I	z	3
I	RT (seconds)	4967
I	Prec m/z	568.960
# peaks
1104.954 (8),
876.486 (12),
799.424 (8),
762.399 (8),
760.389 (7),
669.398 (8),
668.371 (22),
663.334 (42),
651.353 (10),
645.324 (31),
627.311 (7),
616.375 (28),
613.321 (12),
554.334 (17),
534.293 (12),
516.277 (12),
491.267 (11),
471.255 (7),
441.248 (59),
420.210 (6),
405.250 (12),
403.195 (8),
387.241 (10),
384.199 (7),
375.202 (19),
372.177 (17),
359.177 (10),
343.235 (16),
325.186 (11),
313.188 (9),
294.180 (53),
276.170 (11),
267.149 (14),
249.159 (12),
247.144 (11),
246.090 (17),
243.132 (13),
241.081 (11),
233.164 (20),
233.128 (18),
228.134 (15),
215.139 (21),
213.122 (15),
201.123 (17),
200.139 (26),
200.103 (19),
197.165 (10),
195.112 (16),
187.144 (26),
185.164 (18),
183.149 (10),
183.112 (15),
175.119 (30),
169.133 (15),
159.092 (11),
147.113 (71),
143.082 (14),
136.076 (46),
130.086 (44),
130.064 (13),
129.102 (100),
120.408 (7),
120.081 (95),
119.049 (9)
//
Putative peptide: KYIEEVGSMNIFFK
How sure: 99%
Theoretical neutral mass: 1703.8593 Da | Matched intensity: 62% | Cleavages seen: 10 of 13 | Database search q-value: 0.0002 | Protein: Branched-chain-amino-acid aminotransferase (ilvE, A0A0B6AH93) | Protein positions: 229-242 | Species: Priestia megaterium | Residues whose order the peaks leave open: K1-I3, G7-S8
Peak assignments: 120.081 -> imm F; 129.102 -> y1-18; 130.086 -> y1-17; 136.076 -> imm Y; 147.113 -> y1; 200.139 -> internal NI-28; 215.139 -> internal IE-28; 228.134 -> internal NI; 243.132 -> internal IE; 246.090 -> internal MN; 276.170 -> y2-18; 294.180 -> y2; 359.177 -> internal MNI; 372.177 -> internal IEE; 375.202 -> internal NIF; 387.241 -> b3-18; 405.250 -> b3; 441.248 -> y3; 516.277 -> b4-18; 534.293 -> b4; 554.334 -> y4; 645.324 -> b5-18; 651.353 -> y5-17; 663.334 -> b5; 668.371 -> y5; 762.399 -> b6; 799.424 -> y6

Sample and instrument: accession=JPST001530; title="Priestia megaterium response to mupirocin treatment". Sample: Priestia megaterium NBRC 15308 = ATCC 14581. For digestion, trypsin was used. Spectra were acquired on Q Exactive.